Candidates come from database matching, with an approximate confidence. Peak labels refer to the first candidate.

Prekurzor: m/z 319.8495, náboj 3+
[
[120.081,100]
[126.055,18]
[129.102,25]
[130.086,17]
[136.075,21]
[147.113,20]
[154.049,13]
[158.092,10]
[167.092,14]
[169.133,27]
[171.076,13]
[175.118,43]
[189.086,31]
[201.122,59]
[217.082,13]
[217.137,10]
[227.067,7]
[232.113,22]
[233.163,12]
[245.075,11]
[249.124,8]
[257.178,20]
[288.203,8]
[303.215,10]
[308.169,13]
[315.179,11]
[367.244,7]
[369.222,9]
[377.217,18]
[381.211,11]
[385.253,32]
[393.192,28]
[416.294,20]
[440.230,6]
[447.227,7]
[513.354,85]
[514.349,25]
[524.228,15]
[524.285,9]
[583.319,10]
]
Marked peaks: 129.10: y1-18, 130.09: y1-17, 147.11: y1, 189.09: a2, 217.08: b2, 257.18: y4^2, 303.22: y2, 367.24: int. PLR, 416.29: y3, 513.35: y4, 524.23: b5-18
Call: SEDLPLRK
Posterior probability: 99%
Formula: C41H72N12O14; Error: -2.5 ppm; Matched intensity: 31%; Bonds covered: 5 of 7; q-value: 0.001; Source protein: Extended synaptotagmin-1 (Esyt1, Q9Z1X1); Organism: Rattus norvegicus; Observed mass: 956.527 Da

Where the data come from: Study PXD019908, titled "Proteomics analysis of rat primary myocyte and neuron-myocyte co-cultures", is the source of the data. Material from Rattus norvegicus was analysed. The peptides come from proteins digested with trypsin. The instrument used was Q Exactive.